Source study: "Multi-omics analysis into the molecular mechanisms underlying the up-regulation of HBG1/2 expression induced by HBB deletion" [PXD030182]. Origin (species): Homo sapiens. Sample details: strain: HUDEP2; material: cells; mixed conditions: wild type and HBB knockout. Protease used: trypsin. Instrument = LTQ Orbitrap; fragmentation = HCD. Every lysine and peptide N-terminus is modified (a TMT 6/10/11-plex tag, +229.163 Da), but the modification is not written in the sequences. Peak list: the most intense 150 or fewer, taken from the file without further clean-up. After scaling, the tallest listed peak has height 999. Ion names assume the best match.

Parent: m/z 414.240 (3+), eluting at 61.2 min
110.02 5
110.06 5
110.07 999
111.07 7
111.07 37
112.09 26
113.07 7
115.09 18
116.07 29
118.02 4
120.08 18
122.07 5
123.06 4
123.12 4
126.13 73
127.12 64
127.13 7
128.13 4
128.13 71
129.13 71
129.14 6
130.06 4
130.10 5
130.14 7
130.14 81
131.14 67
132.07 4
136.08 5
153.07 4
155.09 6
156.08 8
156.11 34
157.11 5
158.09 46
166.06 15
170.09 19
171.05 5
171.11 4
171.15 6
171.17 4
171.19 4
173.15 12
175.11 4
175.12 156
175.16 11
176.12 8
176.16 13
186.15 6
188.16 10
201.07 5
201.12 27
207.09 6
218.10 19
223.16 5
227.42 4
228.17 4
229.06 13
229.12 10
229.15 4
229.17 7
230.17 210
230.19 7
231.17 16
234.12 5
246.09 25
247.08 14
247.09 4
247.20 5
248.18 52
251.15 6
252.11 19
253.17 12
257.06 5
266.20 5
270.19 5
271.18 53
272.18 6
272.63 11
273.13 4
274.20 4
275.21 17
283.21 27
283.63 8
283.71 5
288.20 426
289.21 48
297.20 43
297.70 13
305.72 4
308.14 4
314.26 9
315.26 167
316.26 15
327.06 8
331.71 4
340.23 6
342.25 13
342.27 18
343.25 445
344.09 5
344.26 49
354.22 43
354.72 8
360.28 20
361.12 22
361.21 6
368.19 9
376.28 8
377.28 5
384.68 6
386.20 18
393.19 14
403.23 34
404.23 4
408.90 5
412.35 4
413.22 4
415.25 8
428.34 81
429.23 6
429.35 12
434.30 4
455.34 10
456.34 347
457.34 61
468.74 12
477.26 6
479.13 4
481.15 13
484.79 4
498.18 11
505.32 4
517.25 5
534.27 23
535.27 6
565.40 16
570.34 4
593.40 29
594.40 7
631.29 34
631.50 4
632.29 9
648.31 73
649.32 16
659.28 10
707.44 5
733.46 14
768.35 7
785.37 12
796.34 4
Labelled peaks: Imm-H 110.07, Imm-H isotope 111.07, Imm-R-NH3 112.09, reporter 126.13, reporter 127.12, reporter 127.13, reporter 128.13, reporter 128.13, reporter 129.13, reporter 129.14, reporter 130.14, reporter 130.14, reporter 131.14, y1-H2O 157.11, y1-NH3 158.09, y1 175.12, y1 isotope 176.12, DL-CO internal 201.12, NM-CO internal 218.10, IH-CO internal 223.16, DL internal 229.12, cleaved tag 230.17, cleaved tag isotope 231.17, NM internal 246.09, MD internal 247.08, NM internal isotope 247.09, IH internal 251.15, HN internal 252.11, y2-H2O 270.19, y2-NH3 271.18, y2-NH3 isotope 272.18, y2 288.20, y2 isotope 289.21, b3++ 297.20, b3++ isotope 297.70, a1 315.26, a1 isotope 316.26, b1 343.25, b1 isotope 344.26, b4++ 354.22, b4++ isotope 354.72, NMD internal 361.12, y6-NH3++ 384.68, y3-NH3 386.20, y6++ 393.19, y3 403.23, y3 isotope 404.23, a2 428.34, a2 isotope 429.35, b2 456.34, b2 isotope 457.34, b6-NH3++ 468.74, b6++ 477.26, HNMD internal 498.18, y4-NH3 517.25, y4 534.27, y4 isotope 535.27, a3 565.40, b3 593.40, b3 isotope 594.40, y5-NH3 631.29, y5-NH3 isotope 632.29, y5 648.31, y5 isotope 649.32, b4 707.44, y6-NH3 768.35, y6 785.37
Sequences that fit:
#1 LIHNMDLR - 0.99
Formula: C51[13C]4H94N15[15N]O14S; Cleavages seen: 7 of 7; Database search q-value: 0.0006; From protein: Hormone-sensitive lipase (LIPE, Q05469); Species: Homo sapiens; Order not fixed by the main ion series: none